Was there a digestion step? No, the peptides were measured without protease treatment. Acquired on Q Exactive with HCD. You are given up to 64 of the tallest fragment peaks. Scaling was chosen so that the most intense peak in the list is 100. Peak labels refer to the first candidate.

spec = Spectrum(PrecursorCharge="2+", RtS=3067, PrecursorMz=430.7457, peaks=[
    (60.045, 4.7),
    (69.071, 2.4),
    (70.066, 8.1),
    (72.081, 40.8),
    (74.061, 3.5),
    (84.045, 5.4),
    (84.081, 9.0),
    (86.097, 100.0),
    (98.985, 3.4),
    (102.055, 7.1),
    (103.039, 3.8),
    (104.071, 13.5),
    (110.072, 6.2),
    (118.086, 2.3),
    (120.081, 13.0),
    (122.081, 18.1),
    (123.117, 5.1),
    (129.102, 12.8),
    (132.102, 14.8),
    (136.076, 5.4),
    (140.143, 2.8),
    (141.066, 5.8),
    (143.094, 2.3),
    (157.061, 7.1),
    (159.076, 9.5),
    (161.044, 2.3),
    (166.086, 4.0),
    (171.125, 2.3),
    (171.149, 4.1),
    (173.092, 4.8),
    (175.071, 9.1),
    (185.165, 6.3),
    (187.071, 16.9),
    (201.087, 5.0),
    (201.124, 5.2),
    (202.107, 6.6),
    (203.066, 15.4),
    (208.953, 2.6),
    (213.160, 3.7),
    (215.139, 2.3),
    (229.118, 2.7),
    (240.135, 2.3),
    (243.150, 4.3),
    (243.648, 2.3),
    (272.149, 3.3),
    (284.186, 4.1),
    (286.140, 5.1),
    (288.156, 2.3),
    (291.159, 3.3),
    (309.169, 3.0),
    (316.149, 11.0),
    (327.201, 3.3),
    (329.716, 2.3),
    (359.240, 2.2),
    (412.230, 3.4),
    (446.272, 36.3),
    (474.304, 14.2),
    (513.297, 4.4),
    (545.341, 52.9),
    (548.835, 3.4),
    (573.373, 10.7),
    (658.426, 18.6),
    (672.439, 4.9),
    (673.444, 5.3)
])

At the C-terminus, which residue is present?
L/I = leucine or isoleucine.

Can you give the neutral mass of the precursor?
859.477 Da = 2 × (m/z − 1.00728).

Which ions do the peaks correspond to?
132.102 y1 +L; 359.240 y3 +RA; 446.272 y4 +S; 545.341 y5 +V; 658.426 y6 +I; 329.716 y6++; 203.066 b2 +SD; 316.149 b3 +I; 60.045 a1; 175.071 a2; 288.156 a3; 185.165 int IV-CO; 201.124 int DI-CO; 213.160 int IV; 229.118 int DI; 72.081 Imm-V; 86.097 Imm-L/I

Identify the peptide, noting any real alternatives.
SDIVSRAL
Assignment confidence: 0.98
Other possibilities: -

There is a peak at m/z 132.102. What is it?
The ion y1 accounts for m/z 132.102: the last residue (L), charge 1+.

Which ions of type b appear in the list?
b2 and b3.